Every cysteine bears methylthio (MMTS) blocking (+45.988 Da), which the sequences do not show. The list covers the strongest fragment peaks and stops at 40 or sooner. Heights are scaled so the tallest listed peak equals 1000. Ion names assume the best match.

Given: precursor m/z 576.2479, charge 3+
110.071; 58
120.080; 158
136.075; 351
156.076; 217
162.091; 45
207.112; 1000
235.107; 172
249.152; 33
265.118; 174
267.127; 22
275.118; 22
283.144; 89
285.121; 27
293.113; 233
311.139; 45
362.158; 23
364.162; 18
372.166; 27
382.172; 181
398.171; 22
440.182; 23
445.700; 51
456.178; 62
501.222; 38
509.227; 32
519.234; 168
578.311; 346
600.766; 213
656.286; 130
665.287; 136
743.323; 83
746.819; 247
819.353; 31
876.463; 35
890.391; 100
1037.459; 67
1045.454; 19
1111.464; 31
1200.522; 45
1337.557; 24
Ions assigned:
156.08  y1
285.12  y2
382.17  y3
519.23  y4
656.29  y5
743.32  y6
372.17  y6^2+
890.39  y7
445.70  y7^2+
1037.46  y8
1200.52  y9
600.77  y9^2+
665.29  y10^2+
746.82  y11^2+
235.11  b2
398.17  b3
364.16  y3-H2O
501.22  y4-H2O
207.11  a2
265.12  int YE-CO
283.14  int FY-CO
293.11  int YE
311.14  int FY
362.16  int SHH
440.18  int FYE
456.18  int YEY
509.23  int FSHH
110.07  Imm-H
120.08  Imm-F
136.08  Imm-Y
Candidates: {"SFYEYFFSHHPEH": "99%"}
PTMs: none | Chemical formula: C84H99N19O22 | Cleavages seen: 11 of 12 | Protein: Myoglobin-1 (myb-1, G3C8V8) | Precursor neutral mass: 1725.722 Da | Peptide ends: one end was not made by the enzyme | Order not shown by the fragments: S1-F2

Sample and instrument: Organism: Heligmosomoides polygyrus bakeri. Experimental condition: material: excretory-secretory products; time: L4 stage (6 days post infection). Protease: trypsin. Instrument used: LTQ Orbitrap Elite.